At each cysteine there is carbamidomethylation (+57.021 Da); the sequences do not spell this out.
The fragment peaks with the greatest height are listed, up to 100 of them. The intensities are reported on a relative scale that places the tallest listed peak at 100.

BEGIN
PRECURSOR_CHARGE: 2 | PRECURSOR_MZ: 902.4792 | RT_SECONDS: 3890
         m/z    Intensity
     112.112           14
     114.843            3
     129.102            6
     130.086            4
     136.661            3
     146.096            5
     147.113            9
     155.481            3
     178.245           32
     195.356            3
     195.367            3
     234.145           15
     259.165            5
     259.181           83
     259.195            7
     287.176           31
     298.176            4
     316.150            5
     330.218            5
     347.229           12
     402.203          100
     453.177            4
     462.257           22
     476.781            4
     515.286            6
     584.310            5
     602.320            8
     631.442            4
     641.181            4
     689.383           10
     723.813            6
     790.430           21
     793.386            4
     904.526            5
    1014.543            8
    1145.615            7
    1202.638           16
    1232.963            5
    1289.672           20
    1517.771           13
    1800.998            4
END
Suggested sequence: (+26)-FLDLSGNQLTNIDLSK, 70%
Precursor neutral mass: 1802.944 Da
Fragment matches: y_1 = 147.113, y_2 = 234.145, y_3 = 347.229, y_4 = 462.257, y_6 = 689.383, y_7 = 790.430, y_10 = 1145.615, y_11 = 1202.638, y_12 = 1289.672, y_14 = 1517.771, b_2 = 287.176, b_3 = 402.203, b_4 = 515.286, b_5 = 602.320, y_1-H2O = 129.102, y_1-NH3 = 130.086, b_5-H2O = 584.310, a_1 = 146.096, a_2 = 259.181, internal DLS = 316.150

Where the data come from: The material is from Prevotella intermedia ATCC 25611 = DSM 20706. Conditions of this sample: strain: ATCC 25611. Enzyme used for proteolysis: trypsin. Note that the instrument was Orbitrap Fusion Lumos.